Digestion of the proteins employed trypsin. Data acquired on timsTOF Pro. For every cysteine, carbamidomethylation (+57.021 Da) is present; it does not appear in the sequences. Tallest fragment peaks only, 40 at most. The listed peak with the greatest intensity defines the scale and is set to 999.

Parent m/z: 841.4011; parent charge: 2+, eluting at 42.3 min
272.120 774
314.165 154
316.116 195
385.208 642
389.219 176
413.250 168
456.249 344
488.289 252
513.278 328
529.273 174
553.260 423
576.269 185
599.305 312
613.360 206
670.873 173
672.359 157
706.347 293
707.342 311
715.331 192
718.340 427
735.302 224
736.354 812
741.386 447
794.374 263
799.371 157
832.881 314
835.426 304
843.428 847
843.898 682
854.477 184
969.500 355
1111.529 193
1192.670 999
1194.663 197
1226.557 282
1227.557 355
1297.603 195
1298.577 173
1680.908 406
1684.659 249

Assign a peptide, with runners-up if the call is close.
DGVIADFEVAEEM(+15.99)IK, 0.99

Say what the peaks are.
736.35 -> y(6); 835.43 -> y(7); 1111.53 -> y(9); 1226.56 -> y(10); 1297.60 -> y(11); 272.12 -> b(3); 385.21 -> b(4); 456.25 -> b(5); 718.34 -> b(7); 389.22 -> y(3)-H2O; 672.36 -> y(6)-CH4SO; 553.26 -> b(6)-H2O; 832.88 -> parent-NH3 2+; 1227.56 -> y(10) iso1

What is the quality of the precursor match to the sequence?
Error in ppm: -2.4 (calculated m/z 841.4031).

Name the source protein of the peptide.
Cell shape-determining protein MreB (mreB, A0A0H3C7V4), residues 76 to 90.